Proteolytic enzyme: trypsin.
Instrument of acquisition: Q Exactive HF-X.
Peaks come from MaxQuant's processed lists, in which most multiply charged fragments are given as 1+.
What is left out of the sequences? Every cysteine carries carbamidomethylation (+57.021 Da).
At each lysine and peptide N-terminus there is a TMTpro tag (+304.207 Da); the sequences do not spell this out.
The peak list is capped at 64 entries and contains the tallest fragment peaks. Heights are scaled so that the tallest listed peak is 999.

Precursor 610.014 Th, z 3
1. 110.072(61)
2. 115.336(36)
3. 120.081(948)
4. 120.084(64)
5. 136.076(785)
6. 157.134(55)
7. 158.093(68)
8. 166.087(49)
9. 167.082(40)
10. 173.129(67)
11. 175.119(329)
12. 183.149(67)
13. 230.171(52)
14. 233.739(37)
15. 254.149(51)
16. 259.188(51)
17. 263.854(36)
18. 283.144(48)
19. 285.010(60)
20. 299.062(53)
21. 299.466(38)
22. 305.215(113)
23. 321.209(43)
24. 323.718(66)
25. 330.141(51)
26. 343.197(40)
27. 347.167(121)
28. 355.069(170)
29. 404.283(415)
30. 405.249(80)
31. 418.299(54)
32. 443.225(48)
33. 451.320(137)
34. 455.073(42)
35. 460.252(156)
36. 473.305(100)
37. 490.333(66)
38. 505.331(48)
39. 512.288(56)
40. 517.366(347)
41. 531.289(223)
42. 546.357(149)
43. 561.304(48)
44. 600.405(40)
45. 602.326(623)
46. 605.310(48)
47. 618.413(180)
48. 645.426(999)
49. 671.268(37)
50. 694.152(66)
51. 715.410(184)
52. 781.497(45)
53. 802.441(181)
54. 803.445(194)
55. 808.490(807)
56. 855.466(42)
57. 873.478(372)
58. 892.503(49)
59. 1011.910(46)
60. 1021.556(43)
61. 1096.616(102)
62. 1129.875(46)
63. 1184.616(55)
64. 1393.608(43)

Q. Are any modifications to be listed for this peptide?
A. No.

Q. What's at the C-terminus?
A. Arginine, R.

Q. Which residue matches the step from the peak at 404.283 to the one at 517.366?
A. The gap amounts to 113.083; the matching residue is leucine or isoleucine (L/I) at residue mass 113.084.

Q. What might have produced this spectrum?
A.
1. VIQYFASIAAIGDR (prob. 99%)

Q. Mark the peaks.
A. 175.119 y1, 347.167 y3, 460.252 y4, 531.289 y5, 602.326 y6, 715.410 y7, 802.441 y8, 873.478 y9, 404.283 b1, 517.366 b2, 645.426 b3, 808.490 b4, 158.093 y1-NH3, 330.141 y3-NH3, 443.225 y4-NH3, 855.466 y9-H2O, 343.197 int ASIA, 120.081 imm F, 136.076 imm Y, 305.215 intact tag

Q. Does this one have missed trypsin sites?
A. The peptide contains none.